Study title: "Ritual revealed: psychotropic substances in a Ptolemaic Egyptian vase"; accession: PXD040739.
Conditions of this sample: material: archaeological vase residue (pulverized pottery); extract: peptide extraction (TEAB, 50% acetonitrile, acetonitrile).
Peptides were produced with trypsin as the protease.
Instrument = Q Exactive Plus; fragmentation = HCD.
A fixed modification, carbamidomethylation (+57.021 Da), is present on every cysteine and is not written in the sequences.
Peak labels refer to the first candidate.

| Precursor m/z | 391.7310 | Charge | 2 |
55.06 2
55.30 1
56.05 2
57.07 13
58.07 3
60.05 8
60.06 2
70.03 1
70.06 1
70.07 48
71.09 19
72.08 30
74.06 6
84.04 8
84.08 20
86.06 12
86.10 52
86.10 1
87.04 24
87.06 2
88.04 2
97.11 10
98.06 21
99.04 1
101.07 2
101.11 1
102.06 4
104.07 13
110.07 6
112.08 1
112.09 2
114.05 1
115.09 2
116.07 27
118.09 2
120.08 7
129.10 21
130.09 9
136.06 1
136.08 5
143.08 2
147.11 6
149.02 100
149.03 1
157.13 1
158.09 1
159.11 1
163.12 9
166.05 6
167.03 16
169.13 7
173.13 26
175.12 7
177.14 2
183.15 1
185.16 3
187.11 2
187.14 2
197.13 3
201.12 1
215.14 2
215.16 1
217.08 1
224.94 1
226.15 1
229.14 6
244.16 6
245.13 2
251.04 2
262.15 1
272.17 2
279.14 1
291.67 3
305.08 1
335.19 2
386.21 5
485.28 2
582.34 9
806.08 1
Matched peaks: 175.12 y1 +R | 272.17 y2 +P | 386.21 y3 +N | 485.28 y4 +V | 582.34 y5 +P | 291.67 y5^2 | 201.12 b2 +SI | 158.09 y1-NH3 | 60.05 a1 | 173.13 a2 | 70.07 imm. P | 72.08 imm. V | 86.10 imm. L/I | 87.06 imm. N | 112.09 imm. R-NH3
Suggested sequence: SIPVNPR
Certainty: medium, 65%